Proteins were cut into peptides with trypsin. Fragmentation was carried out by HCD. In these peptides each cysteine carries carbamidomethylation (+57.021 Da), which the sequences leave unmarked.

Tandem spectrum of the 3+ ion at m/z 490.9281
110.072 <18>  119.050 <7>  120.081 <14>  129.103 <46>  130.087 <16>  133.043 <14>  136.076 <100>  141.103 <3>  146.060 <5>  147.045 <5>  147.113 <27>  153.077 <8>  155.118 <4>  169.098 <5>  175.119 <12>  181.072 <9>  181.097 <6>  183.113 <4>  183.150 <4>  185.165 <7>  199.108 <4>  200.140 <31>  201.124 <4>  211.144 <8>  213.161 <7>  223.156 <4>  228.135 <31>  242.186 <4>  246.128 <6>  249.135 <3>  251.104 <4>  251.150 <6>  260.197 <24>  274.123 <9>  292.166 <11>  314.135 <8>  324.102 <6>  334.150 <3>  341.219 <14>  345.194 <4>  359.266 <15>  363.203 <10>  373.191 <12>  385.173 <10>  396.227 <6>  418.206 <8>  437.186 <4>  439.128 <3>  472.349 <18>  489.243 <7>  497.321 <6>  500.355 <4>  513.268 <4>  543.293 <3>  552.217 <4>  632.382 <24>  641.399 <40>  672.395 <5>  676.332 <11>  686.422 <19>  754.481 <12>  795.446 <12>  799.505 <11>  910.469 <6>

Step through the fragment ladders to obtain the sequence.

Since the precursor at m/z 490.9281 has charge 3+, its neutral mass is 1469.762 Da.

Reading the y ions from the C-terminus, with water plus a proton (19.018) as the start:
y1 147.113: +128.095 = K
y2 260.197: +113.084 = L/I
y3 359.266: +99.069 = V
y4 472.349: +113.083 = L/I
y5 632.382: +160.033 = C(+57.02)
y6 795.446: +163.064 = Y
y7 910.469: +115.023 = D
Difference between MH+ and the last y ion: 560.30 = a gap, not read here

b ladder from the N-terminus, baseline proton = 1.007:
b2 292.166: +291.159 = possibly K + Y (order not shown)
b3 363.203: +71.037 = A
b(n) 676.332: +313.129 = a gap, not read here

The complement of y 910.469 lies 198.11 from b 363.203: possibly P + T (order not shown)

What the steps support is {291.159}A{198.11}DYCLVLK; they leave the rest open. L stands for leucine or isoleucine, which have the same mass.

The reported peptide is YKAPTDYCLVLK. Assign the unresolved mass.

Gap 291.159 -> YK (291.158)
Gap 198.11 -> PT (198.100)
Peptide mass: 1469.759 Da (calculated).

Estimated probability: 0.99
Annotation: y1-18 at 129.103, y1-17 at 130.087, Imm-C(cam) at 133.043, Imm-Y at 136.076, y1 at 147.113, y2-18 at 242.186, y2 at 260.197, b2 at 292.166, internal PTD at 314.135, b3-18 at 345.194, y3 at 359.266, b3 at 363.203, internal CLV at 373.191, internal APTD at 385.173, internal YCL at 437.186, internal DYC at 439.128, y4 at 472.349, b5-18 at 543.293, internal DYCL at 552.217, y5 at 632.382, b6 at 676.332, y6 at 795.446, y7 at 910.469